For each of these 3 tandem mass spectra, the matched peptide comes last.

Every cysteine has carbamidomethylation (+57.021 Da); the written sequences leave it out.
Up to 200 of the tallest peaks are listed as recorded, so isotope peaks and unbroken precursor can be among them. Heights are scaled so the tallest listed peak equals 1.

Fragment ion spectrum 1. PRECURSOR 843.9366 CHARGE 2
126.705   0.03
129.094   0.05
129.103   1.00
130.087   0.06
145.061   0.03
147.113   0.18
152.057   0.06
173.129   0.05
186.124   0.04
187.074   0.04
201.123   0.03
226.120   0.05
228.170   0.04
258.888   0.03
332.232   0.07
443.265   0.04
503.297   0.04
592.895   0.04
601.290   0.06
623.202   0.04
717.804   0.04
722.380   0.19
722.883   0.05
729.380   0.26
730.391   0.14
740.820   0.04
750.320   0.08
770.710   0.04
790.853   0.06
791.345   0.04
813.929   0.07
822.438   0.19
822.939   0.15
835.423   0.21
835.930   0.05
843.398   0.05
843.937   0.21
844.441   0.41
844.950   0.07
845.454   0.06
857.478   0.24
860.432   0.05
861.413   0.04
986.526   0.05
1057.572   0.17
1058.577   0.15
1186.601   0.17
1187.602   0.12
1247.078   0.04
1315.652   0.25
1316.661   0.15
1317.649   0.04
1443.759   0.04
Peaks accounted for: 129.103 y1-H2O, 130.087 y1-NH3, 145.061 b1, 147.113 y1, 201.123 y2-NH3, 226.120 b2-H2O, 228.170 internal-VK, 503.297 y4, 722.380 y12²⁺, 722.883 y12²⁺ 13C, 729.380 y6, 835.423 precursor-NH3²⁺, 835.930 precursor-NH3²⁺ 13C, 843.937 precursor²⁺, 844.441 precursor²⁺ 13C, 844.950 precursor²⁺ 13C2, 845.454 precursor²⁺ 13C3, 857.478 y7, 986.526 y8, 1057.572 y9, 1058.577 y9 13C, 1186.601 y10, 1187.602 y10 13C, 1315.652 y11, 1316.661 y11 13C, 1443.759 y12
First choice: [Carbamyl]-TVKEEAEKPEREAK [0.99]
Organism: Homo sapiens; Neutral mass: 1685.859 Da

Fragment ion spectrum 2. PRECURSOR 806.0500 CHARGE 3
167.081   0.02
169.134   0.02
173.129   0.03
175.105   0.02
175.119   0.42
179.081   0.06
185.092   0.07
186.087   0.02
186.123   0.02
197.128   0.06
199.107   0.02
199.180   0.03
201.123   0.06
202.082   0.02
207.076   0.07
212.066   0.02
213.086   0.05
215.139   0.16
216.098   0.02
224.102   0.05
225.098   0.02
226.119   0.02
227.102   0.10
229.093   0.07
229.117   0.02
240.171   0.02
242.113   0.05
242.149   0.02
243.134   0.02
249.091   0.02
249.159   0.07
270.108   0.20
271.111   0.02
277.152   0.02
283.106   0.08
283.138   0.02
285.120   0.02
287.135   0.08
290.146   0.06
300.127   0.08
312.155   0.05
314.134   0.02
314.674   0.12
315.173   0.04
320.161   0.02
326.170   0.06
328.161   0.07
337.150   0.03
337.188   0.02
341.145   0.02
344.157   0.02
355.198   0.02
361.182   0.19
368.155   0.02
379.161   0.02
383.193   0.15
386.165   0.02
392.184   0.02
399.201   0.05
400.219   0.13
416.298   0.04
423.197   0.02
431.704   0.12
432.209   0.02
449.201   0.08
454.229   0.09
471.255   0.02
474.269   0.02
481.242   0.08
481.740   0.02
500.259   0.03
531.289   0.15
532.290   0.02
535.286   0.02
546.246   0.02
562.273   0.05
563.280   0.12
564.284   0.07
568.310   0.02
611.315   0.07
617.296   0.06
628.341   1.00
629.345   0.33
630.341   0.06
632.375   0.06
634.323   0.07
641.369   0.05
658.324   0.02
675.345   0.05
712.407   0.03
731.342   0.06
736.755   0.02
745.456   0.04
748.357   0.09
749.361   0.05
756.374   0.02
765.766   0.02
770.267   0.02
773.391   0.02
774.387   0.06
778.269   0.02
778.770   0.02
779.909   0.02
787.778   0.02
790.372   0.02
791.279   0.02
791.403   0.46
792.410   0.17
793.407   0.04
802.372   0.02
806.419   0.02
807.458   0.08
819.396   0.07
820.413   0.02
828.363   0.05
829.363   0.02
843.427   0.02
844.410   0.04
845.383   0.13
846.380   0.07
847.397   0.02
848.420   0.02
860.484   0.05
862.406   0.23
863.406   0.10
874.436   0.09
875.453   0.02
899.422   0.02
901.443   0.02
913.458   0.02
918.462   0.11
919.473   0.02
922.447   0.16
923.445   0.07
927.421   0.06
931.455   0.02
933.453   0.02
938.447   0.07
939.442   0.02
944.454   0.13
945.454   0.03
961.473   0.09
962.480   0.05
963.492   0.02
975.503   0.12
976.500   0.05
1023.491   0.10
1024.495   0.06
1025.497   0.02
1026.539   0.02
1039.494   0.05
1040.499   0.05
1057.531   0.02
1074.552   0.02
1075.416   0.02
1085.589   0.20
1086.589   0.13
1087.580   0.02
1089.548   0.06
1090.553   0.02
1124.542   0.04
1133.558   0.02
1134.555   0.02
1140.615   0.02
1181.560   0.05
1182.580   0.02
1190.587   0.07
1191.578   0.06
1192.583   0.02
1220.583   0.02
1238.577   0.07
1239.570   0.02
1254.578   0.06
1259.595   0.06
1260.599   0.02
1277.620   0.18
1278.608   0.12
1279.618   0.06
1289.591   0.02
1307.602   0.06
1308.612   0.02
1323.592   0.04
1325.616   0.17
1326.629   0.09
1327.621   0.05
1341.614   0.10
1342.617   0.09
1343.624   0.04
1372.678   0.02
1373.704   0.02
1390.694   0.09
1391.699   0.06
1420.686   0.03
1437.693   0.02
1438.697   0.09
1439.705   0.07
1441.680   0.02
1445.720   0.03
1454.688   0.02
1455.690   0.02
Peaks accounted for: 175.119 y1, 202.082 internal-SGG, 216.098 internal-GGT, 242.149 internal-GIA, 290.146 y2, 314.674 y6²⁺, 315.173 y6²⁺ 13C, 328.161 internal-NNV, 344.157 y3-NH3, 361.182 y3, 392.184 internal-DLY, 399.201 internal-ANNV, 454.229 internal-PGIAD, 474.269 y4, 531.289 y5, 532.290 y5 13C, 611.315 y6-NH3, 628.341 y6, 629.345 y6 13C, 773.391 y7-H2O, 791.403 y7, 792.410 y7 13C, 793.407 y7 13C2, 922.447 y8, 923.445 y8 13C, 1023.491 y9, 1024.495 y9 13C, 1025.497 y9 13C2, 1124.542 y10, 1181.560 y11, 1220.583 y12-H2O, 1238.577 y12, 1239.570 y12 13C, 1307.602 y13-H2O, 1308.612 y13-H2O 13C, 1325.616 y13, 1326.629 y13 13C
First choice: [Acetyl]-KDLYANNVMSGGTTMYPGIADR [0.98]
Organism: Homo sapiens; Neutral mass: 2415.128 Da

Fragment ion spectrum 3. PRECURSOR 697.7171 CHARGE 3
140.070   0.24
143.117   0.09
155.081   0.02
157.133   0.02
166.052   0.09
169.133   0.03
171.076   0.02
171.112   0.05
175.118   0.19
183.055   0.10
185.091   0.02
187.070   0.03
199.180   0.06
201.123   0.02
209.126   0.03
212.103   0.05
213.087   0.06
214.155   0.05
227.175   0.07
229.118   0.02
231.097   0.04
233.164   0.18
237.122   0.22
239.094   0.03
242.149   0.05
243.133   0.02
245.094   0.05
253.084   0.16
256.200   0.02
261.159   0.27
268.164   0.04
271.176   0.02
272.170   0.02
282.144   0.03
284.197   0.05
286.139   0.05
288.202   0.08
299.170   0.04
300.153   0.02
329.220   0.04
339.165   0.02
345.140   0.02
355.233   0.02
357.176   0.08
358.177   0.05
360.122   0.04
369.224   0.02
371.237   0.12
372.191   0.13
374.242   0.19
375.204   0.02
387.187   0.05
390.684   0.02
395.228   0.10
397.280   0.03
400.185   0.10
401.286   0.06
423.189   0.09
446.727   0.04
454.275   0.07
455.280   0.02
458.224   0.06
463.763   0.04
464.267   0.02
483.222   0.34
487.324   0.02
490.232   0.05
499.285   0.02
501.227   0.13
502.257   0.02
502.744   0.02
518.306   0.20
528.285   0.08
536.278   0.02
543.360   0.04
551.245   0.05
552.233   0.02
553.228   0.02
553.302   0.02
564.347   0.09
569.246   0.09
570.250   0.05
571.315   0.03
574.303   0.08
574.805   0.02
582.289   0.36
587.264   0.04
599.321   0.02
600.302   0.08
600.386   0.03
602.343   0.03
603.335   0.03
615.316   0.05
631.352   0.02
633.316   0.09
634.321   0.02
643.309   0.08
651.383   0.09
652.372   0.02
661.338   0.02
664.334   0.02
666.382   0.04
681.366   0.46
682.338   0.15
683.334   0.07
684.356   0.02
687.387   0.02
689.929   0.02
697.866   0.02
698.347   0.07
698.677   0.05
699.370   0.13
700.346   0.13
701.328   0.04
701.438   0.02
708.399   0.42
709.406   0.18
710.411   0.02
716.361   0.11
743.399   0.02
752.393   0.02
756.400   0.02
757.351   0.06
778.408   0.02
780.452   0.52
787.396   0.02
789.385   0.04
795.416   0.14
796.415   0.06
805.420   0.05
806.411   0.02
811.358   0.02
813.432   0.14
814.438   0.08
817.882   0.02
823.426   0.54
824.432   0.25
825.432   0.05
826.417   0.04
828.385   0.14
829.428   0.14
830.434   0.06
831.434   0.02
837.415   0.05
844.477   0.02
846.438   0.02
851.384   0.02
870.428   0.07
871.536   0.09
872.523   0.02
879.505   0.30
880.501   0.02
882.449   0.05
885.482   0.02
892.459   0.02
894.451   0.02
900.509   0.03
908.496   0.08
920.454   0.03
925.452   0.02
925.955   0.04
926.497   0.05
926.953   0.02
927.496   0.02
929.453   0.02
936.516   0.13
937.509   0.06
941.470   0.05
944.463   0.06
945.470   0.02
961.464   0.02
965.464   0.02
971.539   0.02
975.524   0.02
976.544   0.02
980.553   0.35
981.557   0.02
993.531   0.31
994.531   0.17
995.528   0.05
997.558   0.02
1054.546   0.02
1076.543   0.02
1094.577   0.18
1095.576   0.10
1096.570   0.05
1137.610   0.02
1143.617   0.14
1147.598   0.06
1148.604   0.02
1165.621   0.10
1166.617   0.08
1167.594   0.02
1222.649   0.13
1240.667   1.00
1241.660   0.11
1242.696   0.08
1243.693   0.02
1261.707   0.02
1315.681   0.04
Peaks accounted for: 175.118 y1, 271.176 y2-NH3, 286.139 internal-GLD, 288.202 y2, 387.187 internal-TGLD, 401.286 y3, 463.763 b8²⁺, 464.267 b8²⁺ 13C, 499.285 b9²⁺, 564.347 y4, 574.303 y11-H2O²⁺, 574.805 y11-H2O²⁺ 13C, 587.264 b5, 651.383 y5, 682.338 b6-H2O, 687.387 y13-H2O²⁺, 700.346 b6, 708.399 y6, 709.406 y6 13C, 710.411 y6 13C2, 795.416 b7-H2O, 796.415 b7-H2O 13C, 805.420 y7-H2O, 806.411 y7-NH3, 813.432 b7, 814.438 b7 13C, 823.426 y7, 824.432 y7 13C, 825.432 y7 13C2, 837.415 b16-NH3²⁺, 908.496 b8-H2O, 936.516 y8, 975.524 y9-H2O, 993.531 y9, 994.531 y9 13C, 995.528 y9 13C2, 997.558 b9, 1094.577 y10, 1095.576 y10 13C, 1096.570 y10 13C2, 1137.610 b11-H2O, 1147.598 y11-H2O, 1148.604 y11-H2O 13C, 1165.621 y11, 1166.617 y11 13C
First choice: [Acetyl]-ETGEKLLLATGLDGSYLLR [0.90] / ETGEK[Acetyl]LLLATGLDGSYLLR [0.10]
Organism: Homo sapiens; Neutral mass: 2090.129 Da

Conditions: Sample organism: Homo sapiens. Proteins were proteolysed with trypsin. Tandem mass spectra were obtained by HCD.